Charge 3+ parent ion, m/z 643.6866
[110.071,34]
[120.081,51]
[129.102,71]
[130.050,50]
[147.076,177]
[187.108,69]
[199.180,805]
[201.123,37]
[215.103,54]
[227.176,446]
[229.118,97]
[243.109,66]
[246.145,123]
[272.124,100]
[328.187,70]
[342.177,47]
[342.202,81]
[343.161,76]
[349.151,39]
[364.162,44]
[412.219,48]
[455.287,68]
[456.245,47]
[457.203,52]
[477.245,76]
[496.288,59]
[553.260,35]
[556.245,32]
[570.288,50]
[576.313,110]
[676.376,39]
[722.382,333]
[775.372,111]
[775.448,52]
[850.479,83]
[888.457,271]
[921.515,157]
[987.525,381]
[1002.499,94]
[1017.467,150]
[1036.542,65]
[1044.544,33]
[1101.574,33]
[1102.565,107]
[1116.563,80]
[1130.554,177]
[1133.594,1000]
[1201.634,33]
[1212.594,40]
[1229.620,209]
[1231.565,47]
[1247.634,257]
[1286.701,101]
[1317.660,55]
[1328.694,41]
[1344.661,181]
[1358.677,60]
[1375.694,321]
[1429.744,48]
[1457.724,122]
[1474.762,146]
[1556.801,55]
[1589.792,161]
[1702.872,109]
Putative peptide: LLLDVGANPDAKPEHLVQ - secure
Theoretical neutral mass: 1928.0367 Da | Precursor error: +0.6 ppm | Matched intensity: 71% | Cleavages seen: 13 of 17 | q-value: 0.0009 | Termini: one end was not made by the enzyme
Annotated peaks: 110.071 Imm-H | 130.050 y1-17 | 147.076 y1 | 187.108 int DV-28 | 199.180 a2 | 215.103 int DV | 227.176 b2 | 229.118 y2-17 | 243.109 int GAN | 246.145 y2 | 272.124 int DVG | 328.187 int LDV | 342.177 int VGAN | 342.202 y3-17 | 343.161 int DVGA | 364.162 int PEH | 412.219 int PDAK | 455.287 b4 | 477.245 int PEHL | 496.288 y4 | 576.313 int PEHLV | 722.382 y6 | 850.479 y7 | 921.515 y8 | 1036.542 y9 | 1116.563 y10-17 | 1133.594 y10 | 1229.620 y11-18 | 1247.634 y11 | 1286.701 b13-18 | 1358.677 y13-17 | 1375.694 y13 | 1457.724 y14-17 | 1474.762 y14 | 1589.792 y15 | 1702.872 y16

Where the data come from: The digestion used trypsin. MS/MS acquired on Orbitrap Exploris 480.